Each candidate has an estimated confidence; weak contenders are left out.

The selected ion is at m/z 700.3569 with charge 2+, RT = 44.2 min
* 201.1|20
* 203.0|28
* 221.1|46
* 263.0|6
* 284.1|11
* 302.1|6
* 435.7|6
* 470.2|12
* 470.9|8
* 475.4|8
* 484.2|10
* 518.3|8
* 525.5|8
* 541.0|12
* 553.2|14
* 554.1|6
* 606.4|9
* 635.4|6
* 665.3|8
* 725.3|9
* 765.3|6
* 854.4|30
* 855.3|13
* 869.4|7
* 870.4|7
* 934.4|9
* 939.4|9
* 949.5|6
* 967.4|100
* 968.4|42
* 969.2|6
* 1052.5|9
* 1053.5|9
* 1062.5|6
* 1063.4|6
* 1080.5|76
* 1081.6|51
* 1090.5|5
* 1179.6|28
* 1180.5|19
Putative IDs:
- TTNVHGDELIVTT, probability 0.99
Calculated monoisotopic mass: 1398.6991 Da
Intensity explained: 76%
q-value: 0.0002
Neutral mass: 1398.699 Da
Termini: one end was not made by the enzyme
Stretches of unproven order: N3-H5, G6-D7
Fragment annotation:
203.0  b2
221.1  y2
302.1  y3-H2O
475.4  b9-H2O^2+
541.0  b10^2+
553.2  b5
554.1  b5 isotope
725.3  b7
854.4  b8
855.3  b8 isotope
939.4  a9
949.5  b9-H2O
967.4  b9
968.4  b9 isotope
1052.5  a10
1062.5  b10-H2O
1080.5  b10
1081.6  b10 isotope
1179.6  b11
1180.5  b11 isotope

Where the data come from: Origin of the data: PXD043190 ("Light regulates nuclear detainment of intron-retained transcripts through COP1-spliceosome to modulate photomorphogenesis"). This one is from Arabidopsis thaliana. Conditions of this sample: genotype: DCS6 overexpression (YFP tag); treatment: immunoprecipitation bait DCS6 (YFP tag). Protease used: trypsin. Instrument used: Orbitrap Fusion. Fragmentation used: HCD. MS2 resolution: low (0.5 m/z tolerance).